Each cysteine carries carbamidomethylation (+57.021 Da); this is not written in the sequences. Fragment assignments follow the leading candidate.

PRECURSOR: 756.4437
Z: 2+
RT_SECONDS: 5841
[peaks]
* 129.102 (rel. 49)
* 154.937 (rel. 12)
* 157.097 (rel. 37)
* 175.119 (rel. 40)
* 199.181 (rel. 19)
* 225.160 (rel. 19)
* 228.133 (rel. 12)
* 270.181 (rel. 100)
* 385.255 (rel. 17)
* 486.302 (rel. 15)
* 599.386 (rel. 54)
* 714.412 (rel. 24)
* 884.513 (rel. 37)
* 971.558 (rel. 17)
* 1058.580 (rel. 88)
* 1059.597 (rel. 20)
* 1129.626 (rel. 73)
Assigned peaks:
* 175.119 = y1
* 385.255 = y3
* 486.302 = y4
* 599.386 = y5
* 714.412 = y6
* 884.513 = y8
* 971.558 = y9
* 1058.580 = y10
* 1129.626 = y11
* 157.097 = b2
* 270.181 = b3
* 129.102 = a2
Hits:
1) GVLLASSGIDLTPIR: 0.99
Modified residues: none
Calculated monoisotopic mass: 1510.8719 Da
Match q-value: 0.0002

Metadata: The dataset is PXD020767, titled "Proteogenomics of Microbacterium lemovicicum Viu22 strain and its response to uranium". The sample under study is from Microbacterium sp. LEw-1055. Experimental condition: strain: Viu22. Protein cleavage by trypsin. The peptides were measured on Q Exactive HF.